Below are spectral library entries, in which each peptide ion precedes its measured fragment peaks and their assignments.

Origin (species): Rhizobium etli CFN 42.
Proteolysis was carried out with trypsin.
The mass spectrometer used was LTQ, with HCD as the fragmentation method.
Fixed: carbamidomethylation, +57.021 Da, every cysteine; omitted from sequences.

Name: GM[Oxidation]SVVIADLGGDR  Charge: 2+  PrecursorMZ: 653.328
#1 (124.040 m/z, 11)
#2 (129.111 m/z, 8)
#3 (136.076 m/z, 4)
#4 (175.120 m/z, 25) = y1+
#5 (186.124 m/z, 13)
#6 (188.038 m/z, 7)
#7 (205.065 m/z, 13) = b2+
#8 (214.119 m/z, 5)
#9 (272.176 m/z, 6)
#10 (274.086 m/z, 15) = b3-H2O+
#11 (281.125 m/z, 6)
#12 (292.097 m/z, 10) = b3+
#13 (295.130 m/z, 6)
#14 (304.162 m/z, 100)
#15 (343.145 m/z, 5)
#16 (345.160 m/z, 7)
#17 (350.136 m/z, 5)
#18 (373.155 m/z, 14) = b4-H2O+
#19 (391.166 m/z, 5) = b4+
#20 (402.163 m/z, 4)
#21 (404.190 m/z, 5) = y4+
#22 (413.187 m/z, 9)
#23 (443.237 m/z, 7)
#24 (504.287 m/z, 5)
#25 (517.275 m/z, 14) = y5+
#26 (627.384 m/z, 9)
#27 (632.301 m/z, 10) = y6+
#28 (636.267 m/z, 11)
#29 (646.332 m/z, 14)
#30 (703.339 m/z, 28) = y7+
#31 (764.444 m/z, 6)
#32 (777.373 m/z, 7)
#33 (802.413 m/z, 5)
#34 (816.423 m/z, 45) = y8+
#35 (835.481 m/z, 5)
#36 (915.492 m/z, 60) = y9+
#37 (1007.567 m/z, 13)
#38 (1014.562 m/z, 10) = y10+
#39 (1091.533 m/z, 16)
#40 (1101.593 m/z, 25) = y11+
Posterior probability: 99%

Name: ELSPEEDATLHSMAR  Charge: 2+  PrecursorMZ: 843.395
#1 (175.119 m/z, 18) = y1+
#2 (178.259 m/z, 7)
#3 (197.129 m/z, 7)
#4 (199.108 m/z, 13) = internal PE-CO
#5 (209.104 m/z, 6)
#6 (215.140 m/z, 32) = a2+
#7 (225.124 m/z, 7) = b2-H2O+
#8 (227.103 m/z, 21) = internal PE
#9 (243.135 m/z, 25) = b2+
#10 (246.156 m/z, 7) = y2+
#11 (289.163 m/z, 7)
#12 (312.156 m/z, 14) = b3-H2O+
#13 (314.135 m/z, 7) = internal SPE
#14 (356.146 m/z, 19) = internal PEE
#15 (377.198 m/z, 8) = y3+
#16 (464.230 m/z, 35) = y4+
#17 (471.173 m/z, 20) = internal PEED
#18 (529.274 m/z, 7)
#19 (542.210 m/z, 7) = internal PEEDA
#20 (565.767 m/z, 8) = y10++
#21 (601.289 m/z, 43) = y5+
#22 (621.283 m/z, 6) = y11-H2O++
#23 (630.289 m/z, 9) = y11++
#24 (660.805 m/z, 7)
#25 (669.811 m/z, 11) = y12-H2O++
#26 (678.815 m/z, 100) = y12++
#27 (702.400 m/z, 6)
#28 (713.328 m/z, 10) = y13-H2O++
#29 (714.374 m/z, 27) = y6+
#30 (722.332 m/z, 41) = y13++
#31 (815.421 m/z, 33) = y7+
#32 (825.382 m/z, 6)
#33 (834.387 m/z, 17) = parent-H2O++
#34 (886.458 m/z, 41) = y8+
#35 (914.478 m/z, 16)
#36 (1001.485 m/z, 46) = y9+
#37 (1130.528 m/z, 47) = y10+
#38 (1259.572 m/z, 27) = y11+
#39 (1356.624 m/z, 68) = y12+
#40 (1443.654 m/z, 18) = y13+
Posterior probability: 99%

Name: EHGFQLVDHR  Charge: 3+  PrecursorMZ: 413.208
#1 (110.072 m/z, 10) = imm(H)
#2 (120.081 m/z, 6) = imm(F)
#3 (129.111 m/z, 3)
#4 (156.593 m/z, 4) = y2++
#5 (175.120 m/z, 22) = y1+
#6 (177.103 m/z, 8)
#7 (183.113 m/z, 3)
#8 (221.104 m/z, 8)
#9 (221.129 m/z, 5)
#10 (249.099 m/z, 14) = b2-H2O+
#11 (263.641 m/z, 4) = y4++
#12 (267.110 m/z, 13) = b2+
#13 (272.173 m/z, 4)
#14 (278.159 m/z, 3)
#15 (294.168 m/z, 5) = y2-H2O+
#16 (295.153 m/z, 3) = y2-NH3+
#17 (306.121 m/z, 8) = b3-H2O+
#18 (312.179 m/z, 100) = y2+
#19 (324.131 m/z, 7) = b3+
#20 (333.157 m/z, 3) = internal GFQ
#21 (363.220 m/z, 11)
#22 (425.194 m/z, 10)
#23 (427.206 m/z, 28) = y3+
#24 (443.205 m/z, 3) = a4+
#25 (453.189 m/z, 12) = b4-H2O+
#26 (470.216 m/z, 15) = internal HGFQ
#27 (471.195 m/z, 7) = b4+
#28 (472.289 m/z, 14)
#29 (488.227 m/z, 11)
#30 (526.275 m/z, 22) = y4+
#31 (548.289 m/z, 3)
#32 (576.302 m/z, 3)
#33 (581.249 m/z, 19) = b5-H2O+
#34 (599.259 m/z, 19) = b5+
#35 (639.359 m/z, 12) = y5+
#36 (682.391 m/z, 5)
#37 (694.333 m/z, 4) = b6-H2O+
#38 (712.344 m/z, 8) = b6+
#39 (725.431 m/z, 8)
#40 (750.391 m/z, 3) = y6-NH3+
Posterior probability: 99%

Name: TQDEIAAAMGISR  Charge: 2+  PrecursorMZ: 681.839
#1 (110.072 m/z, 14)
#2 (119.082 m/z, 15)
#3 (129.111 m/z, 30)
#4 (130.066 m/z, 13)
#5 (159.092 m/z, 74)
#6 (171.150 m/z, 9)
#7 (175.119 m/z, 21) = y1+
#8 (178.265 m/z, 32)
#9 (187.108 m/z, 9)
#10 (195.077 m/z, 15)
#11 (209.104 m/z, 8)
#12 (230.114 m/z, 41) = b2+
#13 (258.161 m/z, 8)
#14 (262.152 m/z, 12) = y2+
#15 (345.142 m/z, 18) = b3+
#16 (418.691 m/z, 9)
#17 (432.257 m/z, 14) = y4+
#18 (474.184 m/z, 21) = b4+
#19 (487.739 m/z, 15)
#20 (546.307 m/z, 8)
#21 (563.299 m/z, 13) = y5+
#22 (616.344 m/z, 9)
#23 (634.335 m/z, 30) = y6+
#24 (705.373 m/z, 45) = y7+
#25 (715.412 m/z, 8)
#26 (772.378 m/z, 19)
#27 (776.410 m/z, 100) = y8+
#28 (836.374 m/z, 20)
#29 (889.494 m/z, 41) = y9+
#30 (903.431 m/z, 9)
#31 (940.533 m/z, 11)
#32 (941.535 m/z, 13)
#33 (947.934 m/z, 7)
#34 (974.470 m/z, 26)
#35 (1018.540 m/z, 26) = y10+
#36 (1087.559 m/z, 14)
#37 (1133.564 m/z, 91) = y11+
#38 (1153.687 m/z, 9)
#39 (1156.576 m/z, 26)
#40 (1174.586 m/z, 12)
Posterior probability: 99%